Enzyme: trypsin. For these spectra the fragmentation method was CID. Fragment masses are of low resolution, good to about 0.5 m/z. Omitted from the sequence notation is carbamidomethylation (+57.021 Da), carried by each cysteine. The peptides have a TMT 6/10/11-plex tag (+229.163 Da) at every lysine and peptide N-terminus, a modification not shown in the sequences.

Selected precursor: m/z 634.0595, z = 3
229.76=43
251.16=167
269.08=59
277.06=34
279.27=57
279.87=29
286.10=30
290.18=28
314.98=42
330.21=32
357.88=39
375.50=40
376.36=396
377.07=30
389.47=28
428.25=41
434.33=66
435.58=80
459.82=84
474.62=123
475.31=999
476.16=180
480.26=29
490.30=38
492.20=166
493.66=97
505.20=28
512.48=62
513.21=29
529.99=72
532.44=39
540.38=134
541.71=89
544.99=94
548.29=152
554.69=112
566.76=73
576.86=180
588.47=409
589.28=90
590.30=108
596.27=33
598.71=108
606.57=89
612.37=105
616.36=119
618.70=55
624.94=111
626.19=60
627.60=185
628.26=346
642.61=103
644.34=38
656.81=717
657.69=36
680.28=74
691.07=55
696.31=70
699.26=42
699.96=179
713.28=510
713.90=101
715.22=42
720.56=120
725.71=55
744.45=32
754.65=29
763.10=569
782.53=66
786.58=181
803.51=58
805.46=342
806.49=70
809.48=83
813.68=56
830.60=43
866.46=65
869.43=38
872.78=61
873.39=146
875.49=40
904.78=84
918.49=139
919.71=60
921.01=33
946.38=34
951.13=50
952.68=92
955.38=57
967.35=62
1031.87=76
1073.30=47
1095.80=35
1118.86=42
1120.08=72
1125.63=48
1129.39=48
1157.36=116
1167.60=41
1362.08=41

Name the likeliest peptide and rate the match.
VVVYDLLSGHIVK [very strong]

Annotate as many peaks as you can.
- 376.36: y1
- 428.25: b2
- 459.82: b6^2
- 475.31: y2
- 476.16: y2 isotope
- 548.29: y8^2
- 588.47: y3
- 589.28: y3 isotope
- 628.26: precursor-H2O^3
- 656.81: b10^2
- 713.28: b11^2
- 763.10: b12^2
- 782.53: y5
- 786.58: y12^2
- 805.46: b5
- 806.49: b5 isotope
- 918.49: b6
- 1095.80: y8

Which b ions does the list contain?
b2, b5, b6, b10, b11 and b12.